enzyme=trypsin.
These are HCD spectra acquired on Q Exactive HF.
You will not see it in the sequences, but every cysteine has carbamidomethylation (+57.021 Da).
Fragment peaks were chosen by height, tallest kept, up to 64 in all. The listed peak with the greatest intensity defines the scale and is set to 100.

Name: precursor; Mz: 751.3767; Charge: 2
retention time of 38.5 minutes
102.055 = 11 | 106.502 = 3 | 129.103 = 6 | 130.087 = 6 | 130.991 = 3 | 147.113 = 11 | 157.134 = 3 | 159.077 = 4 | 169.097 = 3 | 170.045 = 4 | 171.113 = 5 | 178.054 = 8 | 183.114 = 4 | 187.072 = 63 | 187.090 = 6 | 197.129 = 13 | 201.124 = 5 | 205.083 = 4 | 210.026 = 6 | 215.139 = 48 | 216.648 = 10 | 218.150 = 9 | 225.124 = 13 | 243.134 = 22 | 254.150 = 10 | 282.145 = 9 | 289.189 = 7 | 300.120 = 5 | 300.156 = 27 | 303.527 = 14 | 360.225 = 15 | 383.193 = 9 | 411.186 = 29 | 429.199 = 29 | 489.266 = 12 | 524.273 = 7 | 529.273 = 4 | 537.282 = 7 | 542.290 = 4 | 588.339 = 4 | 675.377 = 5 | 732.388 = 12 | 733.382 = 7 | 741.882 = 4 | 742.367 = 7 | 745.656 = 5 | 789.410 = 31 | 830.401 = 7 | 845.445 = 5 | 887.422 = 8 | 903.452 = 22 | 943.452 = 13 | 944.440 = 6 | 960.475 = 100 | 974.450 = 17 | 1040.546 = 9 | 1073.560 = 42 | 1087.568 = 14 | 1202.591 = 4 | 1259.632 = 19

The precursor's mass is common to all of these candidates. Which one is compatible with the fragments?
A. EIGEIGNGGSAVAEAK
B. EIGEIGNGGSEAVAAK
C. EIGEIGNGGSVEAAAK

C fits best. b and y ions with a match: 16 for A, 17 for B and 19 for C.

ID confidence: almost certain
Assignments:
  102.06 a1
  129.10 y1-H2O
  130.09 y1-NH3
  147.11 y1
  159.08 int(GE-CO)
  171.11 int(IG)
  187.07 int(GE)
  201.12 y2-NH3
  215.14 a2
  218.15 y2
  225.12 b2-H2O
  243.13 b2
  282.15 b3-H2O
  289.19 y3
  300.16 b3
  360.23 y4
  411.19 b4-H2O
  429.20 b4
  489.27 y5
  524.27 b5-H2O
  537.28 y12++
  542.29 b5
  588.34 y6
  675.38 y7
  732.39 y8
  742.37 prec-H2O++
  789.41 y9
  903.45 y10
  943.45 y11-NH3
  960.48 y11
  1073.56 y12
  1202.59 y13
  1259.63 y14